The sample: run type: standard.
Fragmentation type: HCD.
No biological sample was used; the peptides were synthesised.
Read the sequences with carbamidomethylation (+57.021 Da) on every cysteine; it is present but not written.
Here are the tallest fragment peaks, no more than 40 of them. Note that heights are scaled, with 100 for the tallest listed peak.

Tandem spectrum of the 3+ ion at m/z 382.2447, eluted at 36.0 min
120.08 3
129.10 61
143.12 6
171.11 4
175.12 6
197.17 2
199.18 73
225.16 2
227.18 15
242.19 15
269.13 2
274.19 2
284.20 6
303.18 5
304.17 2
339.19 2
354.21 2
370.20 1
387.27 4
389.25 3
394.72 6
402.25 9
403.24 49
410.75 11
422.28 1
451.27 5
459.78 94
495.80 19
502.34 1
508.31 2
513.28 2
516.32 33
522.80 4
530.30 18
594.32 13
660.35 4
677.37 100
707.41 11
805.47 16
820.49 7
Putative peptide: LILKFQVQR, firm
Mods: none; Formula: C54H93N15O12; Theoretical neutral mass: 1143.7128 Da; Precursor error: -0.5 ppm; Explained intensity: 74%; Backbone bonds with an ion: 8 of 8; Neutral mass: 1143.712 Da; Stretches of unproven order: none
Peak assignments:
120.08 3 imm F
129.10 61 n/a
143.12 6 n/a
171.11 4 n/a
175.12 6 y_1
197.17 2 n/a
199.18 73 a_2
225.16 2 n/a
227.18 15 b_2
242.19 15 LK internal
269.13 2 n/a
274.19 2 n/a
284.20 6 n/a
303.18 5 y_2
304.17 2 n/a
339.19 2 y_5^2+
354.21 2 n/a
370.20 1 n/a
387.27 4 n/a
389.25 3 LKF internal
394.72 6 y_6-17^2+
402.25 9 y_3
403.24 49 y_6^2+
410.75 11 n/a
422.28 1 n/a
451.27 5 y_7-17^2+
459.78 94 y_7^2+
495.80 19 n/a
502.34 1 ILKF internal
508.31 2 n/a
513.28 2 y_4-17
516.32 33 y_8^2+
522.80 4 n/a
530.30 18 y_4
594.32 13 n/a
660.35 4 y_5-17
677.37 100 y_5
707.41 11 n/a
805.47 16 y_6
820.49 7 n/a